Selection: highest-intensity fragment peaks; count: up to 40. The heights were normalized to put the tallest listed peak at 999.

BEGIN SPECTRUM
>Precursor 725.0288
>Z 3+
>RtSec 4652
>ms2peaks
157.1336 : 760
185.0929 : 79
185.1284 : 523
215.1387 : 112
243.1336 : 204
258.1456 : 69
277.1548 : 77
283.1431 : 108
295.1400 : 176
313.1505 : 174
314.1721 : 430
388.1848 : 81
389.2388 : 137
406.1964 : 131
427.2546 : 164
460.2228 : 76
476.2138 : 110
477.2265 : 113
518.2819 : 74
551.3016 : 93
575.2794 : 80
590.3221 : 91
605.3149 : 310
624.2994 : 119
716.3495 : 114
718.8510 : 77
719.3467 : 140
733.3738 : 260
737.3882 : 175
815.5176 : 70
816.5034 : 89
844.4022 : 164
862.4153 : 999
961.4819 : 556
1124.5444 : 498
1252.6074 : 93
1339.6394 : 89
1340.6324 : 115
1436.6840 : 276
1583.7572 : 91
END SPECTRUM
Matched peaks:
389.2388 y3 +LEK
518.2819 y4 +E
605.3149 y5 +S
733.3738 y6 +Q
862.4153 y7 +E
961.4819 y8 +V
1124.5444 y9 +Y
1252.6074 y10 +Q
1339.6394 y11 +S
1436.6840 y12 +P
718.8510 y12++
1583.7572 y13 +F
185.1284 b2 +AI
314.1721 b3 +E
427.2546 b4 +I
590.3221 b5 +Y
737.3882 b6 +F
258.1456 y2-H2O
716.3495 y6-NH3
844.4022 y7-H2O
157.1336 a2
719.3467 precursor-NH3+++
185.0929 internal-PS
215.1387 internal-IE-CO
243.1336 internal-IE
277.1548 internal-IY
295.1400 internal-PSQ-H2O
313.1505 internal-PSQ
388.1848 internal-EIY-H2O
406.1964 internal-EIY
476.2138 internal-PSQY
575.2794 internal-PSQYV
1340.6324 y11 isotope
Top hit: AIEIYFPSQYVEQSELEK
Est. probability: 0.99
Mods: none
Formula: C100H149N21O33
Matched intensity: 92%
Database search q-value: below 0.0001
Neutral mass: 2172.065 Da
Residues the ladder does not order: A1-I2, L16-K18

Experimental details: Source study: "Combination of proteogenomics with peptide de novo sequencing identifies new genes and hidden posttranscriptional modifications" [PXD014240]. Sample organism: Sordaria macrospora. Experimental condition: strain: R19027 (wild type); genotype: wild type; genome: PRJNA391581; material: mycelium; time: 7 days; medium: BMM liquid medium; method: trypsin digestion, pH 8. Protein cleavage by trypsin.